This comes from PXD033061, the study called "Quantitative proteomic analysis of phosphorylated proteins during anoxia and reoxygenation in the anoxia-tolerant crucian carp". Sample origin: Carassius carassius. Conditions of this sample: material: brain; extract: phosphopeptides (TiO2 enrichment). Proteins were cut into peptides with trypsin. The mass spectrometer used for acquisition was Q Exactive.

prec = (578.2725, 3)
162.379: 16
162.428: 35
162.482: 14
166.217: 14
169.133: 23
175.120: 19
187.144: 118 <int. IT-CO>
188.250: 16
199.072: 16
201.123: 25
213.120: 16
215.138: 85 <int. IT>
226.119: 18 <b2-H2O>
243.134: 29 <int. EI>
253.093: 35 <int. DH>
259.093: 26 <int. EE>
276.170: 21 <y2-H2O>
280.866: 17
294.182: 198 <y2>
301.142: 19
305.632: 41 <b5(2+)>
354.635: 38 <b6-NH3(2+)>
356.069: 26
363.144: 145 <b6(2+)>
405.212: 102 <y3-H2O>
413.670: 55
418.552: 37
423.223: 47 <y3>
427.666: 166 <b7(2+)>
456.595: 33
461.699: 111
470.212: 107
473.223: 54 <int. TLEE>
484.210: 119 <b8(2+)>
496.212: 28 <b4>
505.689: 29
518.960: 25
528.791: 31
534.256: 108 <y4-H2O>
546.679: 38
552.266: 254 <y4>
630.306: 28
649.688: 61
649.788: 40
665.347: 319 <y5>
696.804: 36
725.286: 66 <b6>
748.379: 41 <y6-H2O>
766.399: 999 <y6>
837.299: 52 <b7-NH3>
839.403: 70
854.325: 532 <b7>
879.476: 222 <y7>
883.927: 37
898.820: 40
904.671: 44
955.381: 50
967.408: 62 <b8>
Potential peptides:
1. DKDHNDEITLEEFK (confidence 0.99)
Elemental formula: C74H113N19O29
Monoisotopic mass: 1731.7952 Da
Precursor mass error: +0.3 ppm
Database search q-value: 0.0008
Termini: one end was not made by the enzyme
Residues the ladder does not order: D1-H4, F13-K14